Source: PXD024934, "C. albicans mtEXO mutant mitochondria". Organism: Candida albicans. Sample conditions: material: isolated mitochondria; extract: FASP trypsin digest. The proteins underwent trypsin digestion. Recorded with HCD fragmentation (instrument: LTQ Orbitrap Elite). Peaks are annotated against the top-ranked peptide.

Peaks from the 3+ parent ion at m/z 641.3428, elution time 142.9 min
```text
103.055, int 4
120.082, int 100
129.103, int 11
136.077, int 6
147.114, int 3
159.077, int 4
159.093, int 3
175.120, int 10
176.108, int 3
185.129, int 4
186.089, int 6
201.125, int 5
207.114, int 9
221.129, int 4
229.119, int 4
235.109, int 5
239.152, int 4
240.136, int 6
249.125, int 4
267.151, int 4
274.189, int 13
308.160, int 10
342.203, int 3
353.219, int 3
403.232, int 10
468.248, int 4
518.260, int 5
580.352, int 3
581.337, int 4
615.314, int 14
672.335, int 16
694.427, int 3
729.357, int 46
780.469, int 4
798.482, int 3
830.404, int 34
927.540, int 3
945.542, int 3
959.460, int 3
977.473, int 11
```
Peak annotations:
y1 +R: 175.120
y2 +V: 274.189
y3 +E: 403.232
y4 +D: 518.260
y5 +P: 615.314
y5++: 308.160
y6 +G: 672.335
y7 +G: 729.357
y8 +T: 830.404
y9 +F: 977.473
b7: 798.482
b8 +F: 945.542
y9-H2O: 959.460
b2-H2O: 239.152
b2-NH3: 240.136
b3-NH3: 353.219
b4-NH3: 468.248
b5-H2O: 580.352
b5-NH3: 581.337
b7-H2O: 780.469
b8-H2O: 927.540
internal TG: 159.077
internal IS: 201.125
internal SF-CO: 207.114
internal FT-CO: 221.129
internal LD: 229.119
internal SF: 235.109
internal FT: 249.125
internal LDL: 342.203
Imm-F: 120.082
Match: QKLDLISFFTGGPDEVR (99%)
Modifications: none | Elemental formula: C87H136N22O27 | Theoretical neutral mass: 1920.9945 Da | Precursor mass error: +6.3 ppm | Matched intensity: 88% | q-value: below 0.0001 | Protein: Obg-like ATPase 1 (YBN5, A0A1D8PDE8) | Location: 304-320 | Protein's organism: Candida albicans